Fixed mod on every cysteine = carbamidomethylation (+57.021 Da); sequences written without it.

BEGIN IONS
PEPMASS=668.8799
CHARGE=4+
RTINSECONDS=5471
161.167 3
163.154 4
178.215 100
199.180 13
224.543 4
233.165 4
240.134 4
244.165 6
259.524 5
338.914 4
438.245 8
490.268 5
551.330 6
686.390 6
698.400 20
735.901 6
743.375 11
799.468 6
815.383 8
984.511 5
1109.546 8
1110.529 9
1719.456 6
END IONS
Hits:
- EKLVYAIFLKWPTSGQLFLGHPK	weak, 60%
- none of these	weak, 40%
Explained peaks:
240.134	b_2-H2O
244.165	y_2
438.245	y_4
490.268	y_9-NH3++
551.330	y_5
686.390	b_6-H2O
698.400	y_6
799.468	b_7-H2O

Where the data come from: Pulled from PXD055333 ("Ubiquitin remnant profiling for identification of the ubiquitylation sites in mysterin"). The biological source of the sample is Homo sapiens. Sample details: strain: HEK293T; material: cells; genotype: mysterin RING finger and RZ finger mutant (H4014N/H4509A) overexpression; extract: K-ε-GG ubiquitin remnant peptide enrichment. Protein digestion was performed with trypsin. Spectra were acquired by HCD fragmentation; the instrument was Orbitrap Fusion Lumos.